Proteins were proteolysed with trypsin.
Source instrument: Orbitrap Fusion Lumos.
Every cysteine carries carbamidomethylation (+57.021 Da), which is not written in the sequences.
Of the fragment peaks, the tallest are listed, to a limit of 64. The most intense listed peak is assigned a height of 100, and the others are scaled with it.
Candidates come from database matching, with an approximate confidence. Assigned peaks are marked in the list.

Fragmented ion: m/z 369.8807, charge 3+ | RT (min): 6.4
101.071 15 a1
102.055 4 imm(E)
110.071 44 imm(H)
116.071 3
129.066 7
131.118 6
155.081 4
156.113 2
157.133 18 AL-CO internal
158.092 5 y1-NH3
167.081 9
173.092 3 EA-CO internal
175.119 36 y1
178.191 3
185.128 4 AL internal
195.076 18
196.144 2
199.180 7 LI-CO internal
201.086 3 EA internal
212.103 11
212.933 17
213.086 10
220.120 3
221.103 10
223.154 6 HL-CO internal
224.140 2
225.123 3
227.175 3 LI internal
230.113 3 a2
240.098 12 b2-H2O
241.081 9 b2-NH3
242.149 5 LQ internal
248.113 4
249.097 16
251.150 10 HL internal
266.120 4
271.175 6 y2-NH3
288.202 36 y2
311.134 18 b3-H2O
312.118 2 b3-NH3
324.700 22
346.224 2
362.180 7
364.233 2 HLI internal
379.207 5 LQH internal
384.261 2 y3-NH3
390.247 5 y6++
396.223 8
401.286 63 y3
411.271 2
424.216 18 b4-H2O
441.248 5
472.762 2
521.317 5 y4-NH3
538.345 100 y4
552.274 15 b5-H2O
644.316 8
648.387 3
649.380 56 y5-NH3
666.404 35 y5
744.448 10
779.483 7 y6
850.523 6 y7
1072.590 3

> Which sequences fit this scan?
1. QEALQHLIR - 99%

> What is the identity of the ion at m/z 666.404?
m/z 666.404 is identified as y5, representing the last 5 residues (QHLIR), charge 1+.

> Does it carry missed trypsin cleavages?
Missed sites: 0.

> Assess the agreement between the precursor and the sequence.
The calculated m/z equals 369.8805; accordingly, the error equals +0.6 ppm.